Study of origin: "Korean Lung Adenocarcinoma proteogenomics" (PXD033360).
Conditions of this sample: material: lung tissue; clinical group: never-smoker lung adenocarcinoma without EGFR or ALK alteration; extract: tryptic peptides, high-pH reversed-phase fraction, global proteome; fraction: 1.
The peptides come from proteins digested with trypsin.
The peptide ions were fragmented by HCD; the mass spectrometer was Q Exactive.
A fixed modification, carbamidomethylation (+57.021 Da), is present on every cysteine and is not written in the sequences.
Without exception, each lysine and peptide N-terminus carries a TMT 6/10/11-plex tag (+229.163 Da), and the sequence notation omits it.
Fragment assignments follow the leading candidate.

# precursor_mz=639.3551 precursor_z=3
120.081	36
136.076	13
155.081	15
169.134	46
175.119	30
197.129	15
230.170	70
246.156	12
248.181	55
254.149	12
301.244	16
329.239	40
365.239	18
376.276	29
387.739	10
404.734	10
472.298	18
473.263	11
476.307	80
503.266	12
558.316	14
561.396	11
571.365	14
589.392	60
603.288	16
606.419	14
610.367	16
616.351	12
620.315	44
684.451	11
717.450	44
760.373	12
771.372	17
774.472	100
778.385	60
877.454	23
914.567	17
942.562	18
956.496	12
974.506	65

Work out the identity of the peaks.
175.119 [y1] | 620.315 [y5] | 778.385 [y7] | 877.454 [y8] | 974.506 [y9] | 329.239 [b1] | 476.307 [b2] | 589.392 [b3] | 717.450 [b4] | 774.472 [b5] | 942.562 [b7] | 603.288 [y5-NH3] | 760.373 [y7-H2O] | 956.496 [y9-H2O] | 301.244 [a1] | 561.396 [a3] | 914.567 [a7] | 155.081 [internal GP] | 169.134 [internal PV-CO] | 197.129 [internal PV] | 254.149 [internal PVG] | 120.081 [Imm-F] | 230.170 [intact tag]

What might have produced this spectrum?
{"VFLQGPAPVGTPSFNR": 0.99}

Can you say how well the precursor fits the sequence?
From the calculated m/z, 639.3579, an error of -4.4 ppm follows.

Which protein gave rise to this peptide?
Ankyrin repeat and KH domain-containing protein 1 (ANKHD1, Q8IWZ3), residues 2313 to 2328.

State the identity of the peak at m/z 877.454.
The identity of the m/z 877.454 peak is y8: the last 8 residues (VGTPSFNR), charge 1+.

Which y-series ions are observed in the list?
y1, y5, y7, y8 and y9.